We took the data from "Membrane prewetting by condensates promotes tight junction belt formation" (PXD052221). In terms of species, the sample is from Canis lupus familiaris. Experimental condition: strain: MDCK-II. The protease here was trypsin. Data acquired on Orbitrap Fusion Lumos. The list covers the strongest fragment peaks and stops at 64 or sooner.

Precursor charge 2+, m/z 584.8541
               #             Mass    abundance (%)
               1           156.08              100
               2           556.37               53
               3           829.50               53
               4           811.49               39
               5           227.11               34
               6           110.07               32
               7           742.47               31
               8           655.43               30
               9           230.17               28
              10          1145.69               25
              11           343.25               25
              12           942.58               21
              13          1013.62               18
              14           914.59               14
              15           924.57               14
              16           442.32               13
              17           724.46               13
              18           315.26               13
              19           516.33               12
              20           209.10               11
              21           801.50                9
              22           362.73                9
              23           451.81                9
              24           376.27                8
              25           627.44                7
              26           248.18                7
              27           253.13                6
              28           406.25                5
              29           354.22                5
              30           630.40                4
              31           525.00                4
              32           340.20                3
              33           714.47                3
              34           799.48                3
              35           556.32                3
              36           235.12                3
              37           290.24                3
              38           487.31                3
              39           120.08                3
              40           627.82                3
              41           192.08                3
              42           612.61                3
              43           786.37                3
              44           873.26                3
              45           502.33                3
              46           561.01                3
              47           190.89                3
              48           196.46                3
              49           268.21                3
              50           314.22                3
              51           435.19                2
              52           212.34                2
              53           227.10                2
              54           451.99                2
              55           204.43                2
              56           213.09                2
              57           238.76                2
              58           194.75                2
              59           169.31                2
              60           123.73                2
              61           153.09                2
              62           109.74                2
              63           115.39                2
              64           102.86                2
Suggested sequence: (tmt)-IVNVSSLAH (probable, 90%)
Elemental formula: C49[13C]4H90N13[15N]O15
Calculated monoisotopic mass: 1167.6815 Da
Explained intensity: 77%
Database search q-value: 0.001
From protein: NADP-retinol dehydrogenase (RDH11, A0A8C0SC24)
Protein positions: 172-180
Neutral mass: 1167.694 Da
Peptide ends: one end was not made by the enzyme
Residues whose order the peaks leave open: none
Peak annotations:
mz,ion
156.08,y(1)+
556.37,b(3)+
829.50,b(6)+
811.49,b(6)-H2O+
227.11,y(2)+
110.07,H immonium
742.47,b(5)+
655.43,b(4)+
230.17,intact tag
343.25,b(1)+
942.58,b(7)+
1013.62,b(8)+
914.59,a(7)+
924.57,b(7)-H2O+
442.32,b(2)+
724.46,b(5)-H2O+
315.26,a(1)+
209.10,y(2)-H2O+
801.50,a(6)+
627.44,a(4)+
340.20,y(3)+
714.47,a(5)+